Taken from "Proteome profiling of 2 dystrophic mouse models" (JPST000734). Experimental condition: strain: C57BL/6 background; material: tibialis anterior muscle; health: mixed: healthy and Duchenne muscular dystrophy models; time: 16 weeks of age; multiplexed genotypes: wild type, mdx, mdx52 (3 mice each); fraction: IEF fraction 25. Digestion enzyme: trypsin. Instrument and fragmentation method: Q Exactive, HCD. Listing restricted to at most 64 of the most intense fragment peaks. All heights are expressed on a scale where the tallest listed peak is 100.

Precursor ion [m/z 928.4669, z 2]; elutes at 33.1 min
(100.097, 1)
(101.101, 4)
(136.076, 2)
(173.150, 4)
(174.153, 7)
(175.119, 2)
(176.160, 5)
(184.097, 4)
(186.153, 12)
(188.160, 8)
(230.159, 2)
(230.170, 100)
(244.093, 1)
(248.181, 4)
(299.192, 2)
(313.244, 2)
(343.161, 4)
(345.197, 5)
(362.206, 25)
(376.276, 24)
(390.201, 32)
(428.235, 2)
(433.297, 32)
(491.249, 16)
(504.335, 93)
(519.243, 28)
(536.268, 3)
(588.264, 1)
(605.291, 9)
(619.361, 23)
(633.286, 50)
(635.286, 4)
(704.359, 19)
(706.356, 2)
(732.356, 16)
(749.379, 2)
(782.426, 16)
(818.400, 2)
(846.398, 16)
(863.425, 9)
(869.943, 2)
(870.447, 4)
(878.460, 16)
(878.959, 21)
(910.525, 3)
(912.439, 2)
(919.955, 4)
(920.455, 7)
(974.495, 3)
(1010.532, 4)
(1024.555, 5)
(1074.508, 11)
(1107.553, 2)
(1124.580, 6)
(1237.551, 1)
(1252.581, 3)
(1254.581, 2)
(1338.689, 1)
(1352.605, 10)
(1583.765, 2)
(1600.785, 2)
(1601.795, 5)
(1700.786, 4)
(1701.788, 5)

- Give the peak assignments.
  376.276 y1, 433.297 y2, 504.335 y3, 619.361 y4, 782.426 y5, 1010.532 y6, 1124.580 y7, 390.201 b1, 519.243 b2, 633.286 b3, 732.356 b4, 846.398 b5, 1074.508 b6, 1352.605 b8, 1107.553 y7-NH3, 362.206 a1, 491.249 a2, 605.291 a3, 704.359 a4, 818.400 a5, 919.955 prec-NH3++, 244.093 internal-EN, 343.161 internal-NK[+100.0160], 136.076 immonium Y, 230.170 cleaved tag, 920.455 prec-NH3++ M+1

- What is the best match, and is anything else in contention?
  [+229.1629]-C[+57.0215]ENVNK[+100.0160]YDAGK[+229.1629] (highly likely, 90%)